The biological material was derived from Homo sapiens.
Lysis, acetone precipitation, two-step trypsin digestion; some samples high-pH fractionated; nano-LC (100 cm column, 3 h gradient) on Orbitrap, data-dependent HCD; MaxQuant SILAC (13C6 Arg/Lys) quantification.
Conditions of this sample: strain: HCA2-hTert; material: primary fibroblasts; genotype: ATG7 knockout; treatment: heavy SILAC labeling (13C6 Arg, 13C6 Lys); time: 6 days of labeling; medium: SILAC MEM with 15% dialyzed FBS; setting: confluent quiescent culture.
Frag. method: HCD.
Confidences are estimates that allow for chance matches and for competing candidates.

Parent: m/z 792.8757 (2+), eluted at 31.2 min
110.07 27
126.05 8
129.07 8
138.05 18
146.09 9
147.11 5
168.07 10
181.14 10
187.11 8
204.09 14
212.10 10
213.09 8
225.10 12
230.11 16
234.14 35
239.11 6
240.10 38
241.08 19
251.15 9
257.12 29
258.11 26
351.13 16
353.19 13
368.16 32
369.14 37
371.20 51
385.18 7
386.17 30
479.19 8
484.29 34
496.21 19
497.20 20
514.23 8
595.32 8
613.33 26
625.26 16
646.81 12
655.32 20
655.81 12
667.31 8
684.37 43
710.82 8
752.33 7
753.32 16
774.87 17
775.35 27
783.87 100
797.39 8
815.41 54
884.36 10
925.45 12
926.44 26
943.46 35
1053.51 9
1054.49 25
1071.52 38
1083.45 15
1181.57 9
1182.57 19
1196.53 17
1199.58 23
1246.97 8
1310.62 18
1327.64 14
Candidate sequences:
  QEQQQQMAELHSK	99%
Modified residues: none | Molecular formula: C64H105N21O24S | Error: +0.4 ppm | Share of listed intensity explained: 84%
Assignments: [(110.07, "H immonium"), (147.11, "y1"), (225.10, "int HS"), (230.11, "a2"), (234.14, "y2"), (240.10, "b2-H2O"), (241.08, "b2-NH3"), (251.15, "int LH"), (257.12, "int QQ"), (258.11, "b2"), (353.19, "y3-H2O"), (368.16, "b3-H2O"), (369.14, "b3-NH3"), (371.20, "y3"), (385.18, "int QQQ"), (386.17, "b3"), (484.29, "y4"), (496.21, "b4-H2O"), (497.20, "b4-NH3"), (514.23, "b4"), (595.32, "y5-H2O"), (613.33, "y5"), (625.26, "b5-NH3"), (655.32, "y11-H2O++"), (655.81, "y11-NH3++"), (667.31, "b11-H2O++"), (684.37, "y6"), (710.82, "b12-H2O++"), (752.33, "b6-H2O"), (753.32, "b6-NH3"), (783.87, "prec-H2O++"), (797.39, "y7-H2O"), (815.41, "y7"), (884.36, "b7-NH3"), (925.45, "y8-H2O"), (926.44, "y8-NH3"), (943.46, "y8"), (1053.51, "y9-H2O"), (1054.49, "y9-NH3"), (1071.52, "y9"), (1083.45, "b9-H2O"), (1181.57, "y10-H2O"), (1182.57, "y10-NH3"), (1196.53, "b10-H2O"), (1199.58, "y10"), (1310.62, "y11-NH3"), (1327.64, "y11")]